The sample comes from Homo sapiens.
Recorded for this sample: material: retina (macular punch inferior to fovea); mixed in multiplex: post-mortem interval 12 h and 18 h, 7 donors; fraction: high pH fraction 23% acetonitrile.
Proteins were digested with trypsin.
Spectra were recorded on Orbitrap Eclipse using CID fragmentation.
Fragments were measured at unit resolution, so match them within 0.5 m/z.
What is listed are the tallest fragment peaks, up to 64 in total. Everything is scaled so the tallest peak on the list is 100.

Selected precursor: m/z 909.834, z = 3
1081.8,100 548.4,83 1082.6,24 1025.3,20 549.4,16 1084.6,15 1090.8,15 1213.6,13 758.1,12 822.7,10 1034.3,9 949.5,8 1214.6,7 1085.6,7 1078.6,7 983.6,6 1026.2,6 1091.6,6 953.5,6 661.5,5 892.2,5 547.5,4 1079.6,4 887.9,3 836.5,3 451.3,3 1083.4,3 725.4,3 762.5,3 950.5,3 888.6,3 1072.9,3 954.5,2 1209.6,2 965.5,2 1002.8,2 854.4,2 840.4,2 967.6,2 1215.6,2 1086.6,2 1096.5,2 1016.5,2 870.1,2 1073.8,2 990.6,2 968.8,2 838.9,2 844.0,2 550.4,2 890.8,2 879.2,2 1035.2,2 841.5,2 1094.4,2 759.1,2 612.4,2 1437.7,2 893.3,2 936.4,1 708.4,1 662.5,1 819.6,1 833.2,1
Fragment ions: {"451.3": "y1", "548.4": "y2", "549.4": "y2 13C", "661.5": "y3", "662.5": "y3 13C", "725.4": "b7", "758.1": "y11^2", "762.5": "y4", "822.7": "y12^2", "840.4": "b8", "953.5": "b9", "954.5": "b9 13C", "983.6": "b18^2", "1025.3": "b19-H2O^2", "1034.3": "b19^2", "1081.8": "b20-H2O^2", "1084.6": "b10", "1085.6": "b10 13C", "1090.8": "b20^2", "1213.6": "b11", "1214.6": "b11 13C"}
Assignment: NLEALALDLMEPEQAVDLTLPK(tmtpro) (confidence 0.99)
Modified residues: a TMTpro tag on K22; Elemental formula: C115[13C]7H204N26[15N]2O39S; Monoisotopic mass: 2726.4737 Da; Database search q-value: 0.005; Taxon: Homo sapiens; Precursor neutral mass: 2726.480 Da